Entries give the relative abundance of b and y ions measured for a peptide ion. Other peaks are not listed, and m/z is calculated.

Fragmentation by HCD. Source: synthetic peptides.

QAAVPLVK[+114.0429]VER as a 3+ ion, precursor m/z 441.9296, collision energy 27
175.119 8 y1
200.103 3 b2
271.140 7 b3
304.162 12 y2
323.188 15 y4²⁺
370.208 16 b4
372.722 16 y5²⁺
403.230 33 y3
429.264 2 y6²⁺
467.261 6 b5
477.790 100 y7²⁺
527.324 3 y8²⁺
580.345 9 b6
645.368 46 y4
679.414 2 b7
744.436 27 y5
857.520 6 y6
954.573 5 y7

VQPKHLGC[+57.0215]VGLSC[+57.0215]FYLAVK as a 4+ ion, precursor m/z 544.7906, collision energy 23
147.113 14 y1
228.134 61 b2
246.181 12 y2
297.186 9 y5²⁺
317.218 14 y3
359.527 4 b10³⁺
370.721 18 y6²⁺
397.222 7 b11³⁺
426.233 19 b12³⁺
430.302 40 y4
450.736 25 y7²⁺
494.252 19 y8²⁺
510.276 4 b9²⁺
538.787 70 b10²⁺
550.794 4 y9²⁺
593.366 96 y5
595.329 60 b11²⁺
620.648 5 b16³⁺
638.845 39 b12²⁺
650.343 19 y17³⁺
718.860 54 b13²⁺
740.434 100 y6
792.395 32 b14²⁺
873.926 12 b15²⁺
900.465 25 y7
965.987 5 b17²⁺
987.497 14 y8

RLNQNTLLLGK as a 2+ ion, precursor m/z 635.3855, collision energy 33
147.113 28 y1
204.134 100 y2
270.192 2 b2
313.672 5 b5²⁺
317.218 49 y3
364.196 43 b6²⁺
384.235 4 b3
420.738 8 b7²⁺
430.302 16 y4
477.280 4 b8²⁺
512.294 7 b4
543.386 3 y5
626.337 12 b5
644.434 1 y6
727.385 51 b6
840.469 81 b7
953.553 91 b8
1066.637 33 b9
1123.658 16 b10

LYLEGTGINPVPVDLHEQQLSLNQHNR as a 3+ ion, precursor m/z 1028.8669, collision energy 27
175.119 12 y1
277.155 31 b2
390.239 12 b3
519.281 6 b4
734.372 6 b7
752.374 6 y12²⁺
808.916 12 y13²⁺
847.456 6 b8
868.438 12 y7
961.499 6 b9
964.490 100 y16²⁺
1062.551 100 y18²⁺
1119.572 62 y19²⁺
1176.114 19 y20²⁺
1204.625 50 y21²⁺
1283.660 38 y23²⁺
1348.181 12 y24²⁺
1366.682 6 y11
1404.723 12 y25²⁺
1503.741 12 y12
1927.973 6 y16

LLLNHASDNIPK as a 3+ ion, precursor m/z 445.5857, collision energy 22
227.175 14 b2
244.166 9 y2
441.227 9 y8²⁺
471.293 2 y4
498.249 8 y9²⁺
554.791 100 y10²⁺
611.333 43 y11²⁺
673.352 4 y6
744.389 3 y7
881.448 1 y8
978.500 2 b9

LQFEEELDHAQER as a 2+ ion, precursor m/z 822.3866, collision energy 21
175.119 12 y1
242.150 39 b2
304.162 8 y2
389.218 12 b3
432.220 15 y3
503.257 23 y4
518.261 10 b4
563.760 3 y9²⁺
628.281 11 y10²⁺
640.316 33 y5
647.304 7 b5
701.815 100 y11²⁺
755.343 35 y6
765.845 26 y12²⁺
776.346 11 b6
868.427 21 y7
889.430 11 b7
997.470 25 y8
1004.457 13 b8
1126.512 23 y9
1141.516 13 b9
1212.553 10 b10
1255.555 20 y10
1340.612 5 b11
1402.623 48 y11
1469.654 11 b12

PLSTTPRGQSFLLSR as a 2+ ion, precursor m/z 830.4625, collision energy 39
175.119 100 y1
211.144 70 b2
262.151 20 y2
298.176 39 b3
375.235 13 y3
399.224 6 b4
488.319 8 y4
513.272 7 b10²⁺
580.830 13 y10²⁺
635.388 4 y5
643.349 4 b12²⁺
722.420 13 y6
753.425 7 b7
850.478 8 y7
907.500 31 y8
938.505 4 b9
1025.537 6 b10
1160.653 8 y10
1172.606 14 b11
1285.690 10 b12
1398.774 3 b13
1485.806 4 b14

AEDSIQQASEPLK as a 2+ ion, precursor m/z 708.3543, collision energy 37
147.113 19 y1
201.087 51 b2
260.197 10 y2
316.114 24 b3
357.250 100 y3
403.146 23 b4
486.292 9 y4
516.230 3 b5
573.324 24 y5
644.361 33 y6
772.420 24 y7
900.479 33 y8
1013.563 12 y9
1100.595 9 y10
1215.622 13 y11

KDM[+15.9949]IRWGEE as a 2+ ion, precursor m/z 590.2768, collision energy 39
148.060 100 y1
244.129 30 b2
277.103 7 y2
330.679 4 b5²⁺
334.124 7 y3
391.165 11 b3
452.229 4 b7²⁺
504.249 7 b4
516.750 11 b8²⁺
520.204 22 y4
660.350 11 b5
676.305 70 y5
789.389 78 y6
936.424 33 y7
1051.451 56 y8

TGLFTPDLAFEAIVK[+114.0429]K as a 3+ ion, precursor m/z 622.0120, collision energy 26
147.113 9 y1
159.076 19 b2
272.160 36 b3
301.205 4 y4²⁺
336.724 4 y5²⁺
389.251 19 y2
419.229 11 b4
474.779 24 y7²⁺
488.319 40 y3
520.277 13 b5
601.403 36 y4
672.440 54 y5
672.880 100 y11²⁺
723.404 74 y12²⁺
732.356 12 b7
796.938 62 y13²⁺
801.483 41 y6
845.440 15 b8
853.480 13 y14²⁺
881.991 11 y15²⁺
916.477 29 b9
948.551 39 y7
1019.588 12 y8
1063.546 7 b10
1192.589 5 b11
1263.626 6 b12
1344.752 4 y11

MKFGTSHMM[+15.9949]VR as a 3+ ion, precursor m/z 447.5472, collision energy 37
175.119 100 y1
204.109 2 b3²⁺
260.143 29 b2
274.187 30 y2
283.144 7 b5²⁺
345.165 79 y5²⁺
388.681 45 y6²⁺
407.211 38 b3
421.223 32 y3
439.205 21 y7²⁺
467.715 55 y8²⁺
541.250 36 y9²⁺
552.263 86 y4
689.322 34 y5
776.354 25 y6
789.371 4 b7
877.402 9 y7
934.423 16 y8
1081.492 4 y9

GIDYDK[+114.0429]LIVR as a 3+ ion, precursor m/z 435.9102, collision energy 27
171.113 31 b2
175.119 34 y1
250.681 2 y4²⁺
274.187 64 y2
286.140 13 b3
371.750 14 y5²⁺
387.271 100 y3
429.264 13 y6²⁺
449.203 2 b4
500.355 72 y4
510.795 21 y7²⁺
564.230 3 b5
568.309 34 y8²⁺
742.493 24 y5
806.368 7 b6
857.520 54 y6
919.452 9 b7